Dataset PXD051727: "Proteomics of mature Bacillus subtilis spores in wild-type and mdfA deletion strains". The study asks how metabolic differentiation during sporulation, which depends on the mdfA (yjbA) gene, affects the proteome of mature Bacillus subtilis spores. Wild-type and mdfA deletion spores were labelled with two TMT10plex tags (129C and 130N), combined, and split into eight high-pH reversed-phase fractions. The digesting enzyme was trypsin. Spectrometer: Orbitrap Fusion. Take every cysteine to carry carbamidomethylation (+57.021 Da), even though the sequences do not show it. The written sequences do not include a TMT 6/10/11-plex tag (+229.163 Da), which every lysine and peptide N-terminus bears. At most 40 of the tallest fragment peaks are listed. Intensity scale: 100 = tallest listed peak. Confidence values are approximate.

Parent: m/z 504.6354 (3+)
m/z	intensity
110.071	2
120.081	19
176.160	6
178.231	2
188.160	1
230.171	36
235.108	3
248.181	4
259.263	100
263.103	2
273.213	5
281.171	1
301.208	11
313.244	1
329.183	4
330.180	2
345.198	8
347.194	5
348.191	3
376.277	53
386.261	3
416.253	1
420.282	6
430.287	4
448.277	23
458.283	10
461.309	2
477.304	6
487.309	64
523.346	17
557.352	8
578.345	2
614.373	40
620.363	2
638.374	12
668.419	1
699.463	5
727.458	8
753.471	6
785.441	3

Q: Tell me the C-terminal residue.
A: Lysine [K].

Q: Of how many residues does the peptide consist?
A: It contains 9 residues.

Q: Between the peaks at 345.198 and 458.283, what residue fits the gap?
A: The gap comes to 113.085. The residue that fits is leucine or isoleucine (L/I), residue mass 113.084.

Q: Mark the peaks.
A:
m/z 376.277: y1
m/z 523.346: y2
m/z 638.374: y3
m/z 785.441: y4
m/z 345.198: b1
m/z 458.283: b2
m/z 557.352: b3
m/z 614.373: b4
m/z 727.458: b5
m/z 620.363: y3-18
m/z 430.287: a2
m/z 699.463: a5
m/z 120.081: imm. F
m/z 230.171: whole tag

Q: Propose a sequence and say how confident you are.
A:
1) DIVGIFDFK	99%

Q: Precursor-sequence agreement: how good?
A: +2.8 ppm, based on a calculated m/z of 504.6340.

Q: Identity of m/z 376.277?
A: m/z 376.277 is y1: the last residue (K), charge 1+.

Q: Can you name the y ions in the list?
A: y1, y2, y3 and y4.

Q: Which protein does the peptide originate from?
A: Extracellular matrix regulatory protein B (remB, P37525), residues 15 to 23.